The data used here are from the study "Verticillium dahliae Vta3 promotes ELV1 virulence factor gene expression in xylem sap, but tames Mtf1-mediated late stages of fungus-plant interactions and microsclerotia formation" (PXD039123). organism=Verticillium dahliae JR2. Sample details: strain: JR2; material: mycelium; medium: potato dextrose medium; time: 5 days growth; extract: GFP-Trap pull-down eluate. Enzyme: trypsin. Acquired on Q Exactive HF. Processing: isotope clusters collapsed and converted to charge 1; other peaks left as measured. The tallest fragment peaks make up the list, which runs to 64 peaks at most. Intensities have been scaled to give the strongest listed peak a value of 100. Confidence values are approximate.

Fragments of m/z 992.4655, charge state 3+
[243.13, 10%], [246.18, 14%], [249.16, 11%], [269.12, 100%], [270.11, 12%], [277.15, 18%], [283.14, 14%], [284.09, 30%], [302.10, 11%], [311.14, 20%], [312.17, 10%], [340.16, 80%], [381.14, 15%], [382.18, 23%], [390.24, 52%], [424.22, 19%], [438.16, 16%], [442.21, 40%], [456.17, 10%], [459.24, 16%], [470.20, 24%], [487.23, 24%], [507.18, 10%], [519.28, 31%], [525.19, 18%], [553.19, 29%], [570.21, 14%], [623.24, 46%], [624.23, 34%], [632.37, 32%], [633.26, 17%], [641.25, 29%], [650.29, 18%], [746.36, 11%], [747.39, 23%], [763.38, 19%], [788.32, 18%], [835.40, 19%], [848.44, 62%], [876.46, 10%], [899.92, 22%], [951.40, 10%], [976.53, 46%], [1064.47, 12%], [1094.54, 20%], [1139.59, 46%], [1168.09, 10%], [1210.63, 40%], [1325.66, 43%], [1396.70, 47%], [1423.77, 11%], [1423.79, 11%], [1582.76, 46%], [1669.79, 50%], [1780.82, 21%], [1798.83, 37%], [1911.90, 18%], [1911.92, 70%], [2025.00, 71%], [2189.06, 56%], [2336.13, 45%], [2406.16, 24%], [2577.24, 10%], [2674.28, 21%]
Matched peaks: {"int(LE)": 243.13, "y2": 246.18, "int(YL-CO)": 249.16, "int(PGN)": 269.12, "int(GDP)": 270.11, "int(YL)": 277.15, "int(FY-CO)": 283.14, "b3-H2O": 284.09, "b3": 302.10, "int(FY)": 311.14, "int(PGNA)": 340.16, "b4-H2O": 381.14, "int(AFY)": 382.18, "y4": 390.24, "int(FYL)": 424.22, "b5-H2O": 438.16, "b5": 456.17, "int(PGNAF)": 487.23, "y5": 519.28, "b6-NH3": 553.19, "b6": 570.21, "b7-H2O": 623.24, "b7-NH3": 624.23, "y6": 632.37, "b7": 641.25, "int(PGNAFY)": 650.29, "y7": 747.39, "y14++": 763.38, "b8": 788.32, "y16++": 835.40, "y8": 848.44, "y17++": 899.92, "b9": 951.40, "y9": 976.53, "b10": 1064.47, "y20++": 1094.54, "y10": 1139.59, "y21++": 1168.09, "y11": 1210.63, "y12": 1325.66, "y13": 1396.70, "y15": 1582.76, "y16": 1669.79, "y17-H2O": 1780.82, "y17": 1798.83, "y18": 1911.92, "y19": 2025.00, "y22": 2406.16, "y24": 2577.24, "y25": 2674.28}
Rank 1: EGDPGNAFYLLESGEADAYKTDIEGSVK, probability 0.99
Formula: C130H195N31O49
Calculated monoisotopic mass: 2974.3720 Da
Precursor error: +0.9 ppm
Intensity explained: 84%
Backbone bonds with an ion: 23 of 27
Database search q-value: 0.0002
Neutral mass: 2974.375 Da
Stretches of unproven order: E1-D3, G25-S26, V27-K28